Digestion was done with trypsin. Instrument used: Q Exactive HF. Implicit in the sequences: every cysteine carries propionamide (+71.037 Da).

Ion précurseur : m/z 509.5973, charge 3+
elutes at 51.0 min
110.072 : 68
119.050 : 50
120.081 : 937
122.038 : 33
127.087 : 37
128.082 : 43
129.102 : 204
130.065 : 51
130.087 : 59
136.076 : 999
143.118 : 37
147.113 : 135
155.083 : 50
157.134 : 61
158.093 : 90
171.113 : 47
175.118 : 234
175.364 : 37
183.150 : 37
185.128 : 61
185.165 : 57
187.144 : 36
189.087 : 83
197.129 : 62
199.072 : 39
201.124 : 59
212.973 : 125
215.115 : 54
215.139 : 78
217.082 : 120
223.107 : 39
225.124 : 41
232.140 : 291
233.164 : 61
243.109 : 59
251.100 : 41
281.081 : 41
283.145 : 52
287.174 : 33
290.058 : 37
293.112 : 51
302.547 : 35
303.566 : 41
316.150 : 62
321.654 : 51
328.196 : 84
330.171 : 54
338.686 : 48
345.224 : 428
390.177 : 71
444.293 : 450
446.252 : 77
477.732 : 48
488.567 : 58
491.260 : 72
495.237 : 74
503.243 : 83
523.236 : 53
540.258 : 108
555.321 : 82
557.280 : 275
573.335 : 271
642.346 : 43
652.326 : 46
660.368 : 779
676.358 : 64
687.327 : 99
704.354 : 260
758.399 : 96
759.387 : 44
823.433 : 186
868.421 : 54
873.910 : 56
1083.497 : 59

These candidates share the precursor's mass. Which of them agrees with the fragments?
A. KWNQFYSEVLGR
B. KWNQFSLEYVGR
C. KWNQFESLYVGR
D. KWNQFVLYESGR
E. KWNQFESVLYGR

Option A.

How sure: near certain
Annotated peaks: 136.08 immonium Y, 120.08 immonium F, 660.37 y6, 444.29 y4, 345.22 y3, 232.14 y2, 557.28 b4, 573.34 y5, 704.35 b5, 175.12 y1, 823.43 y7, 217.08 int SE, 540.26 b4-NH3, 687.33 b5-NH3, 158.09 b2++, 328.20 y3-NH3, 189.09 int SE-CO, 555.32 y5-H2O, 390.18 int NQF, 676.36 a5, 316.15 int SEV, 243.11 int NQ, 1083.50 b8, 215.12 b3++, 477.73 b7++, 171.11 int LG, 642.35 y6-H2O, 199.07 int SE-H2O, 143.12 int LG-CO, 287.17 y5++